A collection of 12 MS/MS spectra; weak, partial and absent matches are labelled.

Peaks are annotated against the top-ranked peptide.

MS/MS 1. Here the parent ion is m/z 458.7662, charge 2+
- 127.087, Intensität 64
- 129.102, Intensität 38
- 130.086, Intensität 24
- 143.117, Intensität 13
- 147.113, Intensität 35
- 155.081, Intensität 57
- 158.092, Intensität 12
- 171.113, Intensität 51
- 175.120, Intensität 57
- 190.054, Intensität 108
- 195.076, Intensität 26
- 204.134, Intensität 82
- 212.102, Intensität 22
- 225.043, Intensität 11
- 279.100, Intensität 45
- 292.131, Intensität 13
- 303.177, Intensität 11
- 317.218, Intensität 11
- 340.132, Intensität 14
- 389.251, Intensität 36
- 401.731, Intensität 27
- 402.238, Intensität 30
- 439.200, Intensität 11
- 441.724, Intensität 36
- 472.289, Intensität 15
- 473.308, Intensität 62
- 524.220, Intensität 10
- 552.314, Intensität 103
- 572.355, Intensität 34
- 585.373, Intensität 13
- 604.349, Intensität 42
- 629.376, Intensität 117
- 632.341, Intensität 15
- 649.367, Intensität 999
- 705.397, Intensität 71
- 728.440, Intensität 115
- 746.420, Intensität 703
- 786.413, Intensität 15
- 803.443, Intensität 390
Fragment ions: 175.12 y1 | 389.25 y3 | 552.31 y4 | 649.37 y5 | 746.42 y6 | 803.44 y7 | 171.11 b2 | 158.09 y1-NH3 | 632.34 y5-NH3 | 786.41 y7-NH3 | 143.12 a2 | 127.09 GP-CO internal | 155.08 GP internal
Candidate: IGPPYTLR - 99%
Monoisotopic mass: 915.5178 Da
Intensity explained: 71%
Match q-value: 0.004
Residues whose order the peaks leave open: T6-L7

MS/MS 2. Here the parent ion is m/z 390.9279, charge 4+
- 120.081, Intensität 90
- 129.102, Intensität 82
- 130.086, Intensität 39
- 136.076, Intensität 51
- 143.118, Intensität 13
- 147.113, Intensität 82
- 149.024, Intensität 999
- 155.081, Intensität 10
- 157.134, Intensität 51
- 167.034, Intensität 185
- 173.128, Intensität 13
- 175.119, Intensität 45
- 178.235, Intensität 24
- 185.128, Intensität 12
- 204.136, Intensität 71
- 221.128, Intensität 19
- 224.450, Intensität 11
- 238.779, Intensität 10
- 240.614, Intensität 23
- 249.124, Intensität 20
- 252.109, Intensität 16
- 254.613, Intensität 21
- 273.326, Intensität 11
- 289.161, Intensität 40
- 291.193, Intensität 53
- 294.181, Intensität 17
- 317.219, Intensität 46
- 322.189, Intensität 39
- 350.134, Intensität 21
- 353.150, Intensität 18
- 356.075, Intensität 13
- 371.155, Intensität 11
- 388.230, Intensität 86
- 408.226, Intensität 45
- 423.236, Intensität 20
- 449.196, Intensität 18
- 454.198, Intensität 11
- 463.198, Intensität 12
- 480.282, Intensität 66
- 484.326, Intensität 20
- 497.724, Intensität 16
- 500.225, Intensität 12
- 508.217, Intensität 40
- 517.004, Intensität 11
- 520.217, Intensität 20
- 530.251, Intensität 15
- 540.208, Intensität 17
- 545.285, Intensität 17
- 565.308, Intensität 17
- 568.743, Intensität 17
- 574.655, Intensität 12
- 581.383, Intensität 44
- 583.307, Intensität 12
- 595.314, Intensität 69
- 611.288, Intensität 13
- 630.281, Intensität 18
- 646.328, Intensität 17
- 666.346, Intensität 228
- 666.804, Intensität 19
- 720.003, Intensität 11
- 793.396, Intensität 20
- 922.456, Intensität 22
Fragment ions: 147.11 y1 | 294.18 y2 | 408.23 y3 | 545.29 y4 | 646.33 y5 | 793.40 y6 | 530.25 y8(2+) | 666.80 y11(2+) | 129.10 y1-H2O | 130.09 y1-NH3 | 120.08 imm. F
Candidate: MPGSEHEFTHNFK - 90%
Monoisotopic mass: 1559.6827 Da
Intensity explained: 14%
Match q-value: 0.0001
Residues whose order the peaks leave open: M1-P2, G3-E5, H6-E7

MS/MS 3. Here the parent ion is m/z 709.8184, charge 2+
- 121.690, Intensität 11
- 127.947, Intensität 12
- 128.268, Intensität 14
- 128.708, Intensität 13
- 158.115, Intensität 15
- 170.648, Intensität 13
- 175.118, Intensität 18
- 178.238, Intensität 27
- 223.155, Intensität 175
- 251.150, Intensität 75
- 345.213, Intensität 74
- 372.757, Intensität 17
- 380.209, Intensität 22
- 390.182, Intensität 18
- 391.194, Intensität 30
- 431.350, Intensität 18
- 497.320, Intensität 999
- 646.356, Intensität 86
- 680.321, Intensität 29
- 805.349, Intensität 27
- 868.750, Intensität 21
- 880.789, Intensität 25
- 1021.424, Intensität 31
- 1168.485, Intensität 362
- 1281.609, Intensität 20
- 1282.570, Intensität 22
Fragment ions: 175.12 y1 | 391.19 y3 | 805.35 y7 | 1021.42 y9 | 1168.49 y10 | 251.15 b2 | 380.21 b3-H2O | 223.16 a2
Candidate: HIFTDQGNDSER - 90%
Monoisotopic mass: 1417.6222 Da
Intensity explained: 34%
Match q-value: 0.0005
Residues whose order the peaks leave open: H1-I2, T4-D5, Q6-D9, S10-E11

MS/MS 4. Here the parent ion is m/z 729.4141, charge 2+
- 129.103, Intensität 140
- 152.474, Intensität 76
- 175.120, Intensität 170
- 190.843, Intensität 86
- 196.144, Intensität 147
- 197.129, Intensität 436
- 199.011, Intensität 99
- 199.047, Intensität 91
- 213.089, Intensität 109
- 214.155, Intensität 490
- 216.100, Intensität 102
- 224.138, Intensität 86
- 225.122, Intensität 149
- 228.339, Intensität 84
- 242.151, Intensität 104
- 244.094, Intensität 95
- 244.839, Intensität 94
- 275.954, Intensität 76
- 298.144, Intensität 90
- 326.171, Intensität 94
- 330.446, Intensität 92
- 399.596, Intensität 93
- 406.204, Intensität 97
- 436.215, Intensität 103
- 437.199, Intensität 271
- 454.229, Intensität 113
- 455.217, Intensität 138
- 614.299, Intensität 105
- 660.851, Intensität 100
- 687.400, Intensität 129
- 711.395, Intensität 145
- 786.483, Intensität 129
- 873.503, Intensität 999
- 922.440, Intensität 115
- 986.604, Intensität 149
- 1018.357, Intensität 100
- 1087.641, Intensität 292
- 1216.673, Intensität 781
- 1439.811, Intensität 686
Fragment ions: 687.40 y6 | 786.48 y7 | 873.50 y8 | 986.60 y9 | 1087.64 y10 | 1216.67 y11 | 242.15 b2 | 129.10 y1-H2O | 224.14 b2-H2O | 225.12 b2-NH3 | 454.23 b4-H2O | 455.22 b4-NH3 | 214.16 a2
Candidate: QIETLSVELNALK - 99%
Monoisotopic mass: 1456.8137 Da
Intensity explained: 50%
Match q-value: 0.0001
Residues whose order the peaks leave open: Q1-I2, E8-K13

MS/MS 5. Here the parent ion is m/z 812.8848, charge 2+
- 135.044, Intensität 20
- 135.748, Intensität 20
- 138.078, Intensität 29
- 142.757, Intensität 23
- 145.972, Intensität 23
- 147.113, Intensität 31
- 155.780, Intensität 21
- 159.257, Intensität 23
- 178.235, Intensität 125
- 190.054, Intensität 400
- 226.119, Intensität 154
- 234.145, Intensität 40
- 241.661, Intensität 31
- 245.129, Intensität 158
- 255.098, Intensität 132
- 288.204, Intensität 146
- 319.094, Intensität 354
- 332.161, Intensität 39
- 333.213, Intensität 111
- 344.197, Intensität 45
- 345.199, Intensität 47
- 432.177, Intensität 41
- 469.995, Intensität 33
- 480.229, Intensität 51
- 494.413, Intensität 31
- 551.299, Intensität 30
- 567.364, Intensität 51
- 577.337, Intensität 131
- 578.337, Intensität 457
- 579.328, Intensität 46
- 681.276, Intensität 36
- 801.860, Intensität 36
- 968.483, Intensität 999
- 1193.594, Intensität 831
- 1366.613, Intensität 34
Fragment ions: 288.20 y2 | 968.48 y8 | 1193.59 y10 | 190.05 b1 | 319.09 b2 | 432.18 b3 | 255.10 b2-CH4SO | 226.12 PQ internal
Candidate: [Acetyl]-M[Oxidation]ELPQPPQDQDLR - 90%
Monoisotopic mass: 1623.7563 Da
Intensity explained: 64%
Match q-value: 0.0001
Residues whose order the peaks leave open: P4-Q5, P6-D11, L12-R13

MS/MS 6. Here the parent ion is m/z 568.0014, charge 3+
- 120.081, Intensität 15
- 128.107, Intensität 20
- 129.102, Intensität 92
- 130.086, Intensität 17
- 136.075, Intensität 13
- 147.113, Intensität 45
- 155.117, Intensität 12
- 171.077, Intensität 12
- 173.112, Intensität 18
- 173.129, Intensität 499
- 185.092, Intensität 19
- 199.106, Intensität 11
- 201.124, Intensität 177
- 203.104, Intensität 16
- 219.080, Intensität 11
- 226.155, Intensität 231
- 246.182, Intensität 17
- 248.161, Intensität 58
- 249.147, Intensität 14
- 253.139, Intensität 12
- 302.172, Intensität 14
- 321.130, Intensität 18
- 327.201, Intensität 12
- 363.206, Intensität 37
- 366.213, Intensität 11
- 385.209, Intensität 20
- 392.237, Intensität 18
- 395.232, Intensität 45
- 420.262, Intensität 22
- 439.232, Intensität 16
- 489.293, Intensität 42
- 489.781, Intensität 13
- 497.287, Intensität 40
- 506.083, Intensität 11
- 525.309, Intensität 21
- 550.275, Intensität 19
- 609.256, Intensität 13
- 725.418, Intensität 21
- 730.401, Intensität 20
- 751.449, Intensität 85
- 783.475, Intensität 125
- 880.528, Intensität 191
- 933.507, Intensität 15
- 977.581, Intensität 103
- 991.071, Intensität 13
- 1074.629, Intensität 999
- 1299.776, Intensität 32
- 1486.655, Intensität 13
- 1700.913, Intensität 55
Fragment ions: 147.11 y1 | 246.18 y2 | 173.13 y3(2+) | 783.48 y7 | 392.24 y7(2+) | 880.53 y8 | 977.58 y9 | 489.29 y9(2+) | 1074.63 y10 | 1299.78 y12 | 751.45 y14(2+) | 201.12 b2 | 302.17 b3 | 725.42 b7 | 129.10 y1-H2O | 130.09 y1-NH3 | 385.21 b4-H2O | 185.09 TT-H2O internal | 199.11 TP internal | 203.10 TT internal | 226.16 PK internal | 327.20 TPK internal | 420.26 PKPP internal | 439.23 PQNV internal
Candidate: TVTTPKPPPPQNVVVK - 99%
Monoisotopic mass: 1700.9825 Da
Intensity explained: 84%
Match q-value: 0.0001
Residues whose order the peaks leave open: T1-V2, P5-K6, P10-V13

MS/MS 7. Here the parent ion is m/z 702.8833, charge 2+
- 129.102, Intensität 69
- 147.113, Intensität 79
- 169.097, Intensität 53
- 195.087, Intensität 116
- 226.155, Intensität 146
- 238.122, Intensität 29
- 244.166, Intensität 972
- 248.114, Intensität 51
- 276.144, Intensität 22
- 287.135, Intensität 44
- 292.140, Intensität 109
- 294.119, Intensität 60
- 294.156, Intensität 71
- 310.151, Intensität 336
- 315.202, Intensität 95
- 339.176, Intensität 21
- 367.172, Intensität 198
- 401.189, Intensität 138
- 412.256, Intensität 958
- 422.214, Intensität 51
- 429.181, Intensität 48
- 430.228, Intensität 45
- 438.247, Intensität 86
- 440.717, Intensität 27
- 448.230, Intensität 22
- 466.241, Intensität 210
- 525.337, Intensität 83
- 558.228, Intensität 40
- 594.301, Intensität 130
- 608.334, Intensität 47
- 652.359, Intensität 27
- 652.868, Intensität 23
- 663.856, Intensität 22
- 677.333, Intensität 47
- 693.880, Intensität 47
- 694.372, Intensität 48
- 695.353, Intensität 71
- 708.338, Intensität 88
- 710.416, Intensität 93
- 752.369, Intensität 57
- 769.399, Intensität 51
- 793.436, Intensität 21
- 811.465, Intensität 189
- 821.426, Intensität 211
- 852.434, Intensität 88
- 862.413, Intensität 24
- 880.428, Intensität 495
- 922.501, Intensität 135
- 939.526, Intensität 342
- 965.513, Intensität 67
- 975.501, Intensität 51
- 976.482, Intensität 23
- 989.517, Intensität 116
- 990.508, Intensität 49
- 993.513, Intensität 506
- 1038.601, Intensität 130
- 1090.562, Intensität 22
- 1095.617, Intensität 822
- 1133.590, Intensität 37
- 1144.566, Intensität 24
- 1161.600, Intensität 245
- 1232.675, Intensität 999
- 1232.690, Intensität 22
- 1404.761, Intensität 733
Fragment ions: 147.11 y1 | 244.17 y2 | 315.20 y3 | 412.26 y4 | 525.34 y5 | 710.42 y7 | 811.47 y8 | 939.53 y9 | 1038.60 y10 | 1095.62 y11 | 1232.68 y12 | 652.36 y13(2+) | 310.15 b3 | 367.17 b4 | 466.24 b5 | 594.30 b6 | 695.35 b7 | 752.37 b8 | 880.43 b9 | 440.72 b9(2+) | 993.51 b10 | 1090.56 b11 | 1161.60 b12 | 129.10 y1-H2O | 226.16 y2-H2O | 922.50 y9-NH3 | 292.14 b3-H2O | 448.23 b5-H2O | 677.33 b7-H2O | 339.18 b7-H2O(2+) | 862.41 b9-H2O | 975.50 b10-H2O | 976.48 b10-NH3 | 1144.57 b12-NH3 | 438.25 a5 | 852.43 a9 | 965.51 a10 | 693.88 prec-H2O(2+) | 694.37 prec-NH3(2+) | 1404.76 prec | 169.10 PA internal | 195.09 HG internal | 287.14 QTG internal | 294.16 HGV internal | 422.21 HGVQ internal
Candidate: TAHGVQTGQIPAPK - 99%
Monoisotopic mass: 1403.7521 Da
Intensity explained: 89%
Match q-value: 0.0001
Residues whose order the peaks leave open: none

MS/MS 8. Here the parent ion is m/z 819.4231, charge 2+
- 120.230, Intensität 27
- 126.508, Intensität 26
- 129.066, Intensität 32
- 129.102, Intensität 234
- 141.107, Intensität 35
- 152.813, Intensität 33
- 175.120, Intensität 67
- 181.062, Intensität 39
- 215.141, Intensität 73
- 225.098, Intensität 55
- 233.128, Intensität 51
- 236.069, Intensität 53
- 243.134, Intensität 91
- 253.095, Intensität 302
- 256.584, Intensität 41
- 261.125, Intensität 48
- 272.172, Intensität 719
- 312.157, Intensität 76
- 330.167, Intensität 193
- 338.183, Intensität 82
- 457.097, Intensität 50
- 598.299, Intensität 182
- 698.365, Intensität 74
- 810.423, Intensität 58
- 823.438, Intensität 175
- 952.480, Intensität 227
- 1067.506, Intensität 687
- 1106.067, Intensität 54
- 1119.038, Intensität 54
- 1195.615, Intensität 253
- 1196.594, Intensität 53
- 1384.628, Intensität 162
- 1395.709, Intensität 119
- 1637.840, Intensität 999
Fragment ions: 175.12 y1 | 338.18 y2 | 823.44 y7 | 952.48 y8 | 1067.51 y9 | 1195.62 y10 | 598.30 y10(2+) | 1395.71 y12 | 698.37 y12(2+) | 243.13 b2 | 330.17 b3 | 312.16 b3-H2O | 215.14 a2 | 810.42 prec-H2O(2+) | 1637.84 prec
Candidate: LESLKDEGLVSEYR - 99%
Monoisotopic mass: 1636.8308 Da
Intensity explained: 62%
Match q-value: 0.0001
Residues whose order the peaks leave open: L1-E2, G8-E12

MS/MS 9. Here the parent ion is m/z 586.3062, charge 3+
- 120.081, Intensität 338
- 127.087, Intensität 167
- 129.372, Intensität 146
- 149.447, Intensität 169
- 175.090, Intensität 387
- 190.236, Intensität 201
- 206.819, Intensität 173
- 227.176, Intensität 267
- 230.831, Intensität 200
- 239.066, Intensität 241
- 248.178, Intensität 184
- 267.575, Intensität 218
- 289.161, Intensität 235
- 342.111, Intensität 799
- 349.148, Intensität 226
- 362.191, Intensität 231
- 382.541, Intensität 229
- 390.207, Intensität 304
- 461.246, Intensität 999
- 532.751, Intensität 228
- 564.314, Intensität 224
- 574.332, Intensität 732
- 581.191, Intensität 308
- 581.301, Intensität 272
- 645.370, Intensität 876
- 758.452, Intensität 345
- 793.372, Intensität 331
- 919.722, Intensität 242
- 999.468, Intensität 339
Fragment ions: 289.16 y3 | 390.21 y4 | 461.25 y5 | 574.33 y6 | 645.37 y7 | 758.45 y8 | 999.47 b9
Candidate: WVGGPEMELIAIATGGR - 90%
Monoisotopic mass: 1755.8978 Da
Intensity explained: 40%
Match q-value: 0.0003
Residues whose order the peaks leave open: W1-L9, G15-R17

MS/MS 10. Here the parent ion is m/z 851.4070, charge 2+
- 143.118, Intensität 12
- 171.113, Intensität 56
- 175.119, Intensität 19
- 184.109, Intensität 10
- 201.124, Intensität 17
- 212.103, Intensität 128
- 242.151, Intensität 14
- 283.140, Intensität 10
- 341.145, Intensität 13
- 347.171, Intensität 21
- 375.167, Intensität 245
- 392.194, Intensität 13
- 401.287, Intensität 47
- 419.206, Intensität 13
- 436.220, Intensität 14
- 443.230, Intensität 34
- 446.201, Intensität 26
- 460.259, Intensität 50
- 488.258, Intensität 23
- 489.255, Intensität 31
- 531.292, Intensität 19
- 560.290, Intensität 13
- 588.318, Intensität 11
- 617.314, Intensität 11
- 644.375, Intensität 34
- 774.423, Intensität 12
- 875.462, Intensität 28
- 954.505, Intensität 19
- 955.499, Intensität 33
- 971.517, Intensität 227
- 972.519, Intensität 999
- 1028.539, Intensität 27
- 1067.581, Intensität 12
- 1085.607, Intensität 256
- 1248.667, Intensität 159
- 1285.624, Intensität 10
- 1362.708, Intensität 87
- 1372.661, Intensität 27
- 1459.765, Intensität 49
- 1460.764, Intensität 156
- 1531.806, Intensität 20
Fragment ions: 1285.62 y11 | 1372.66 y12 | 617.31 b6 | 419.21 y7-H2O(2+) | 201.12 a2
Candidate: DLTSSITETEYSLDK - 60%; else another sequence or form - 40%

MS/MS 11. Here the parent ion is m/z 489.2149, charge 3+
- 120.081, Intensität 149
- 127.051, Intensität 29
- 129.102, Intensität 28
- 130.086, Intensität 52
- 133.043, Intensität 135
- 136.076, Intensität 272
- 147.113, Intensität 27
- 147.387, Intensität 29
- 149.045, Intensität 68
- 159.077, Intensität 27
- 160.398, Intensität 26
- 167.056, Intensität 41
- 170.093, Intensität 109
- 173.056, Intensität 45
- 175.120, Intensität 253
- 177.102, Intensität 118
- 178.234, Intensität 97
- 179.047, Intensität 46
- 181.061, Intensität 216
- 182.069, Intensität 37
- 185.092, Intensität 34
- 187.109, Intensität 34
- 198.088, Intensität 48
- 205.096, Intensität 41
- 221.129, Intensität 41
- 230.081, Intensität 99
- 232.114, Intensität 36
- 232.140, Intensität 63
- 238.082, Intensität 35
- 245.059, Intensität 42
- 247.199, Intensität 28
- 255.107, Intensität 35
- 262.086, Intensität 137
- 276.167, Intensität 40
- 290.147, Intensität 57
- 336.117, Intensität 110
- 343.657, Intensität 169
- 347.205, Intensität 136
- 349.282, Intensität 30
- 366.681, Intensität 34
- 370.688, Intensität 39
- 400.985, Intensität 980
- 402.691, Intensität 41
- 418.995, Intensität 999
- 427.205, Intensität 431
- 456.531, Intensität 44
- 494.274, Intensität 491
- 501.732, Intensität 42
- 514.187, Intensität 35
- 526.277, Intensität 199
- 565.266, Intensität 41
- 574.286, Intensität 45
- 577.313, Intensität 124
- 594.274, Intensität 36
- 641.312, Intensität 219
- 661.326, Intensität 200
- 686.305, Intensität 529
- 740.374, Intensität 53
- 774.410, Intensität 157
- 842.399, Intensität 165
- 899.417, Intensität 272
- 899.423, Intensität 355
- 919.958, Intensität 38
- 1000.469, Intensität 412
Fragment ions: 175.12 y1 | 290.15 y2 | 427.21 y3 | 526.28 y4 | 686.31 y5 | 343.66 y5(2+) | 842.40 y7 | 899.42 y8 | 1000.47 y9 | 262.09 b2 | 565.27 y10-H2O(2+) | 594.27 y11-NH3(2+) | 198.09 b2-CH4SO | 245.06 b2-NH3 | 120.08 imm. F | 133.04 imm. C(cam)
Candidate: NM[Oxidation]GFTGGVC[Carbamidomethyl]VHDR - 99%
Monoisotopic mass: 1464.6238 Da
Intensity explained: 34%
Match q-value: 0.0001
Residues whose order the peaks leave open: N1-M2, G3-F4, G7-V8

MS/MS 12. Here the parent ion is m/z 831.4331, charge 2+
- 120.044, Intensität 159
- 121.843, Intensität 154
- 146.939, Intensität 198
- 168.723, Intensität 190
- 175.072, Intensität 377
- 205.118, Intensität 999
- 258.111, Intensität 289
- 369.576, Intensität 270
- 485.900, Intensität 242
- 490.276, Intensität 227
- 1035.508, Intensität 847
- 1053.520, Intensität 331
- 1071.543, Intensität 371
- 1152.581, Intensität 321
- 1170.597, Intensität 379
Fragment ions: 205.12 y2 | 1071.54 b10 | 1170.60 b11 | 1053.52 b10-H2O | 1152.58 b11-H2O | 175.07 SS internal
Candidate: QKIDDPLSSSVVTSSV - 60%; else another sequence or form - 40%

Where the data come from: Organisms in this study: Spodoptera frugiperda and Trichoplusia ni. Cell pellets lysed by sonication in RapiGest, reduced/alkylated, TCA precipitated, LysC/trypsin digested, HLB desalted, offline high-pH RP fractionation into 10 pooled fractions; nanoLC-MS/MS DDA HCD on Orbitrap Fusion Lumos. enzyme=trypsin. Charge deconvolution was applied to those fragments whose charge was readable.